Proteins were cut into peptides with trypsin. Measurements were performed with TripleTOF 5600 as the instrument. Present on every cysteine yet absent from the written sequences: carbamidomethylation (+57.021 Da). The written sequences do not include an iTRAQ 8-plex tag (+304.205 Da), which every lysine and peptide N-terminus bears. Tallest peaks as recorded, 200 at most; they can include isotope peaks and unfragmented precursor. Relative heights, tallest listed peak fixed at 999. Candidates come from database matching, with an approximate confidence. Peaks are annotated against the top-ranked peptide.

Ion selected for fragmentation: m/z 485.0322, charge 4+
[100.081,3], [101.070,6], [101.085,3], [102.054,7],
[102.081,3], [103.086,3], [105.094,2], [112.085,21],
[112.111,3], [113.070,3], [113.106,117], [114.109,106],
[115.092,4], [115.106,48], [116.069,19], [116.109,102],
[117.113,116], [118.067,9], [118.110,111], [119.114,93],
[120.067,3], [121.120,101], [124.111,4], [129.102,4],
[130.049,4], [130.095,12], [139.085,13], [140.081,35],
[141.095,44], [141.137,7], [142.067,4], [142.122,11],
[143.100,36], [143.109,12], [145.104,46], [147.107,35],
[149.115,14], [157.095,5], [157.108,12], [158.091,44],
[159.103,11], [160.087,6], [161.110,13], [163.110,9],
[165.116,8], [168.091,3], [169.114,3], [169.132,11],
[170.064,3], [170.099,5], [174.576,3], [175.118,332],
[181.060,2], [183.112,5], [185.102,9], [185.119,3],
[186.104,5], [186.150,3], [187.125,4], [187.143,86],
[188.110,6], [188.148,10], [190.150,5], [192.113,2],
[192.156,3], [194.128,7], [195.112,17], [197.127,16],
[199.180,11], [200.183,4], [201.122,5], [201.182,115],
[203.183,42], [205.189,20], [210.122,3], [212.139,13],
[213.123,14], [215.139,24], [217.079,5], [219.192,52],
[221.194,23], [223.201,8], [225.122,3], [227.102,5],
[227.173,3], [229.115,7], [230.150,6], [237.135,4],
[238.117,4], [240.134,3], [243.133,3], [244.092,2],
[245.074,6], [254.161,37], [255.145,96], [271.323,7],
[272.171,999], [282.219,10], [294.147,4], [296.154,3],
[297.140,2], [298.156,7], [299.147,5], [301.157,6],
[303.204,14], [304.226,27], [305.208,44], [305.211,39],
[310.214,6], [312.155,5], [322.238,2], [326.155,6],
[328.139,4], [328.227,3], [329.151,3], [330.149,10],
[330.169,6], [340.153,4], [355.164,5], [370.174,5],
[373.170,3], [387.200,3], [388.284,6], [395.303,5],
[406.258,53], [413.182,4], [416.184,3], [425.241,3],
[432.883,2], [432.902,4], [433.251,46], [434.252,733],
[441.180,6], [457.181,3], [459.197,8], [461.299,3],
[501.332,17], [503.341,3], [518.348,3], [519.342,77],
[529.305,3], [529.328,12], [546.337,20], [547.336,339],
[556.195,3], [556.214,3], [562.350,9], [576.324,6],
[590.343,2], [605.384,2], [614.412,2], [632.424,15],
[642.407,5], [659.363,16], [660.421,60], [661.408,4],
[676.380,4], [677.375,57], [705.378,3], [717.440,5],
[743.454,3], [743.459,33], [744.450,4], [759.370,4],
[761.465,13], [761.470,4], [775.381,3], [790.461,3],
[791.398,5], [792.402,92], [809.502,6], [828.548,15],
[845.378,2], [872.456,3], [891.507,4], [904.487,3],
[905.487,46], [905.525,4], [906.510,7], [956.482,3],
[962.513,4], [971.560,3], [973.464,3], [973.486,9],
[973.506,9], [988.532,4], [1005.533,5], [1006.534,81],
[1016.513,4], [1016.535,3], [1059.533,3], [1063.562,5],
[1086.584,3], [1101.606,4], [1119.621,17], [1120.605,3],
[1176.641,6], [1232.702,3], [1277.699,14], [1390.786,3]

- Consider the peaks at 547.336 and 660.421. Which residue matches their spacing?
  The spacing comes out at 113.085. That corresponds to leucine or isoleucine (L/I), residue mass 113.084.

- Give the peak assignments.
  102.054 imm E, 112.085 imm R-NH3, 113.106 tag reporter, 114.109 tag reporter, 115.106 tag reporter, 116.109 tag reporter, 117.113 tag reporter, 118.110 tag reporter, 119.114 tag reporter, 121.120 tag reporter, 157.108 y1-H2O, 158.091 y1-NH3, 175.118 y1, 187.143 int LT-CO, 188.148 int LT-CO 13C, 197.127 int LT-H2O, 199.180 int LL-CO, 200.183 int LL-CO 13C, 201.122 int LD-CO, 215.139 int LT, 217.079 int DE-CO, 227.173 int LL, 229.115 int LD, 245.074 int DE, 254.161 y2-H2O, 255.145 y2-NH3, 272.171 y2, 305.211 intact tag, 370.174 y3-NH3, 387.200 y3, 406.258 a1, 434.252 b1, 519.342 a2, 529.328 b2-H2O, 547.336 b2, 562.350 int EK, 632.424 a3, 642.407 b3-H2O, 659.363 int DEK-H2O, 660.421 b3, 677.375 int DEK, 743.459 b4-H2O, 761.465 b4, 790.461 int LDEK, 792.402 int DEKD, 971.560 b6-H2O, 1063.562 y6, 1176.641 y7, 1277.699 y8, 1390.786 y9

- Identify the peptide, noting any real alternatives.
  ELLTLDEKDPR, probability 99%

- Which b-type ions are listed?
  b1, b2, b3 and b4.